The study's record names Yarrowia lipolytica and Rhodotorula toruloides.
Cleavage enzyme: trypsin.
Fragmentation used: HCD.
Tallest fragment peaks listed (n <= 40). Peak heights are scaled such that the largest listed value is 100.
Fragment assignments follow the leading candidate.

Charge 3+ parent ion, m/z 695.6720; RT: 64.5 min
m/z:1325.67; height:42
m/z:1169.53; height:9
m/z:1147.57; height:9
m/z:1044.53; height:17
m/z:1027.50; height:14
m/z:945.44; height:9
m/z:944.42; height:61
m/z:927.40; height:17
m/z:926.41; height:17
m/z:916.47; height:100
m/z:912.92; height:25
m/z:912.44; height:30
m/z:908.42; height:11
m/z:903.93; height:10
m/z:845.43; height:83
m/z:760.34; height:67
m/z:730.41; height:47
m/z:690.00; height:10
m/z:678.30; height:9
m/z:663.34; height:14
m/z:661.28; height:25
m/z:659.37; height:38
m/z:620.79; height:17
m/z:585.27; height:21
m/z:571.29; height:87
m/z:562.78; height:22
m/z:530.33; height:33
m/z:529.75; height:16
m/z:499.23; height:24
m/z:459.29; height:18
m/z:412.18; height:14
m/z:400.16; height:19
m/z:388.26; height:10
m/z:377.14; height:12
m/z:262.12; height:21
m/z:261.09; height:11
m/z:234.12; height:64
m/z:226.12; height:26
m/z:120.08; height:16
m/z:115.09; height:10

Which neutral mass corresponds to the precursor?
It is 2083.994 Da, since (m/z − 1.00728) × 3 gives that value.

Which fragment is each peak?
y3 +QLK (388.26), y4 +A (459.29), y5 +A (530.33), y6 +E (659.37), y7 +A (730.41), y8 +D (845.43), y9 +A (916.47), y10 +Q (1044.53), y11(2+) +P (571.29), y13 +PS (1325.67), y13(2+) (663.34), y17(2+) (912.44), b2 +NF (262.12), b3 +D (377.14), b5 +FH (661.28), b6 +V (760.34), b8 +PS (944.42), b10 +PQ (1169.53), b10(2+) (585.27), b11(2+) +A (620.79), b12(2+) +D (678.30), y10-NH3 (1027.50), y11-NH3(2+) (562.78), y17-NH3(2+) (903.93), b8-H2O (926.41), b8-NH3 (927.40), a2 (234.12), precursor-NH3(3+) (690.00), int(PQ) (226.12), int(DFH) (400.16), int(PQAD) (412.18), int(DFHV) (499.23), imm F (120.08)

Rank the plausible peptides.
NFDFHVPSPQADAEAAQLK
Confidence: 0.99